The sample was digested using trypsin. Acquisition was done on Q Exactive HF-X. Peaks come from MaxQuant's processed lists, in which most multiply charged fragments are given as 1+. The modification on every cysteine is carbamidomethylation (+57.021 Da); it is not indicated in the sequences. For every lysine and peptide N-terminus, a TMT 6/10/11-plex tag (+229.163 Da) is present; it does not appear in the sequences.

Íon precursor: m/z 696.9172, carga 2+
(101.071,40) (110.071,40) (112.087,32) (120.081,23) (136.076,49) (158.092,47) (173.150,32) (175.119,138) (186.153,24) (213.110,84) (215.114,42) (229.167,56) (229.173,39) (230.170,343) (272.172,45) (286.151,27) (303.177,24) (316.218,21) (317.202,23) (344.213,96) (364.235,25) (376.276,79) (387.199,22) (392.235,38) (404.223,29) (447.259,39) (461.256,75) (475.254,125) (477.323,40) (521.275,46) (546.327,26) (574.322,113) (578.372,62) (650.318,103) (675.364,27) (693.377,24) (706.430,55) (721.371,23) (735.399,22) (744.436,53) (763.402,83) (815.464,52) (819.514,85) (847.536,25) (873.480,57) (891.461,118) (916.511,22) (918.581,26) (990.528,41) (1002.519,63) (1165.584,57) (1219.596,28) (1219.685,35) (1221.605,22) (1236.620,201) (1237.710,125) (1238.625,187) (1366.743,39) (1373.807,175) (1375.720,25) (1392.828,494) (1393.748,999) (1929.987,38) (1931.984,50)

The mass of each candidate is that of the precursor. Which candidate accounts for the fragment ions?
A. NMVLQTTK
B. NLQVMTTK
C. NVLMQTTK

A

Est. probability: 99%
Annotated peaks: [(1392.828, "precursor"), (230.170, "whole tag"), (475.254, "b2"), (574.322, "b3"), (344.213, "b1"), (819.514, "y5"), (376.276, "y1"), (578.372, "y3"), (706.430, "y4"), (815.464, "b5"), (101.071, "immonium Q"), (477.323, "y2"), (447.259, "a2"), (546.327, "a3"), (918.581, "y6"), (916.511, "b6"), (316.218, "a1")]